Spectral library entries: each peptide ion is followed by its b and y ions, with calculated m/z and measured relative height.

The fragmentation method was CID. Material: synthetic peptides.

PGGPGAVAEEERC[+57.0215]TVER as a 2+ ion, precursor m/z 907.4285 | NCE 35
304.162 5 y2
309.156 4 b4
366.177 10 b5
403.230 8 y3
437.214 39 b6
504.278 13 y4
536.283 30 b7
539.751 4 y8 2+
575.778 4 b12 2+
604.272 6 y9 2+
607.320 13 b8
639.791 6 y10 2+
655.793 5 b13 2+
664.308 42 y5
689.325 11 y11 2+
706.317 13 b14 2+
724.844 27 y12 2+
736.362 25 b9
753.354 5 y13 2+
755.851 6 b15 2+
801.881 67 y14 2+
820.409 82 y6
830.391 100 y15 2+
858.902 24 y16 2+
865.405 31 b10
949.452 35 y7
994.448 29 b11
1078.495 33 y8
1150.549 22 b12
1207.537 2 y9
1278.574 12 y10
1310.579 2 b13
1377.643 2 y11
1411.627 6 b14
1510.695 10 b15
1639.738 77 b16
1659.776 2 y15

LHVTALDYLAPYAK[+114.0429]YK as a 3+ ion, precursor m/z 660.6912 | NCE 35
251.150 5 b2
276.661 2 y3 2+
310.176 2 y2
350.219 2 b3
442.237 67 y6 2+
457.243 15 b8 2+
477.756 32 y7 2+
513.785 37 b9 2+
522.303 2 b5
534.298 3 y8 2+
549.303 38 b10 2+
552.314 5 y3
597.830 2 b11 2+
615.830 20 y9 2+
623.351 17 y4
635.388 3 b6
679.361 1 b12 2+
714.880 1 b13 2+
750.414 8 b7
765.404 1 y12 2+
786.414 6 y5
815.927 5 y13 2+
835.949 2 b14 2+
865.462 19 y14 2+
883.467 100 y6
913.478 24 b8
917.480 4 b15 2+
933.991 1 y15 2+
954.504 20 y7
1026.562 13 b9
1097.599 23 b10

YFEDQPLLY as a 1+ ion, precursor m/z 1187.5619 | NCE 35
440.182 2 b3
505.302 25 y4
555.209 3 b4
633.361 4 y5
683.267 15 b5
748.388 1 y6
780.320 2 b6
877.430 4 y7
893.404 15 b7
1006.488 100 b8

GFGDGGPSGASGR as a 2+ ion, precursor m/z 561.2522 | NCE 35
205.097 14 b2
232.140 10 y2
262.119 10 b3
316.162 11 y7 2+
319.172 28 y3
344.672 3 y8 2+
373.183 6 y9 2+
377.146 24 b4
390.210 16 y4
430.696 19 y10 2+
434.167 11 b5
447.231 33 y5
459.207 100 y11 2+
491.188 17 b6
532.741 10 y12 2+
534.263 19 y6
588.241 1 b7
631.316 97 y7
675.273 6 b8
688.337 46 y8
732.295 4 b9
745.359 72 y9
803.332 11 b10
860.386 15 y10
890.364 8 b11
917.407 38 y11
947.385 2 b12

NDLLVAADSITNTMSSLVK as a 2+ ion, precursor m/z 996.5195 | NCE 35
343.161 16 b3
359.265 5 y3
446.297 12 y4
456.245 16 b4
533.329 22 y5
555.314 22 b5
626.351 16 b6
648.329 3 y12 2+
664.370 22 y6
697.388 12 b7
719.366 3 y14 2+
765.417 28 y7
812.415 28 b8
825.443 7 y16 2+
879.460 66 y8
881.985 17 y17 2+
899.447 22 b9
939.498 2 y18 2+
980.508 100 y9
1012.531 9 b10
1093.592 29 y10
1113.579 40 b11
1180.624 47 y11
1227.622 7 b12
1295.651 67 y12
1328.669 16 b13
1366.688 64 y13
1437.725 83 y14
1459.710 14 b14
1536.794 36 y15
1546.742 16 b15
1633.774 5 b16
1649.878 9 y16
1746.858 7 b17
1845.926 17 b18

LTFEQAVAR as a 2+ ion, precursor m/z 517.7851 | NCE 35
175.119 13 y1
215.139 34 b2
246.156 36 y2
272.664 2 y5 2+
345.224 25 y3
362.207 2 b3
410.719 97 y7 2+
416.262 39 y4
461.243 14 y8 2+
491.250 25 b4
544.320 47 y5
619.309 9 b5
673.363 40 y6
690.346 8 b6
789.414 15 b7
820.431 100 y7
860.451 10 b8
921.479 7 y8

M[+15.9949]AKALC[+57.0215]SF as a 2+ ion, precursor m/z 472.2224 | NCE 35
166.086 100 y1
219.080 19 b2
253.118 59 y2
346.167 7 b6 2+
347.175 15 b3
363.186 3 y6 2+
389.683 67 b7 2+
398.705 12 y7 2+
413.149 82 y3
418.212 32 b4
526.233 17 y4
531.296 74 b5
597.270 20 y5
691.327 62 b6
725.365 60 y6
778.359 40 b7
796.402 3 y7

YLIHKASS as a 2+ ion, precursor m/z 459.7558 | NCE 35
193.082 4 y2
265.140 6 y5 2+
277.155 60 b2
321.682 55 y6 2+
363.719 4 b6 2+
378.224 17 y7 2+
390.239 8 b3
392.214 20 y4
407.235 36 b7 2+
527.298 8 b4
529.273 57 y5
642.357 100 y6
655.393 5 b5
726.430 8 b6
755.441 3 y7
813.462 1 b7

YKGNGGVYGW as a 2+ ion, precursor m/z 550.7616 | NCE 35
205.097 50 y1
262.119 69 y2
289.140 3 b6 2+
292.166 20 b2
349.187 4 b3
420.206 3 b8 2+
425.182 76 y3
448.717 13 b9 2+
463.230 22 b4
469.230 2 y9 2+
520.251 24 b5
524.250 17 y4
577.273 8 b6
581.272 8 y5
638.293 16 y6
676.341 95 b7
752.336 3 y7
809.358 41 y8
839.405 100 b8
896.426 59 b9
937.453 5 y9

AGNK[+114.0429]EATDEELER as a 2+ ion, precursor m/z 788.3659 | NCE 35
243.109 1 b3
304.162 7 y2
417.246 17 y3
451.204 2 b8 2+
485.247 19 b4
546.288 21 y4
580.247 1 b10 2+
614.289 27 b5
667.315 46 y10 2+
675.331 45 y5
685.326 21 b6
724.337 26 y11 2+
752.847 10 y12 2+
790.358 2 y6
891.405 64 y7
901.401 14 b8
962.443 100 y8
1030.444 7 b9
1091.485 66 y9
1159.486 8 b10
1272.570 6 b11
1333.623 3 y10
1401.613 9 b12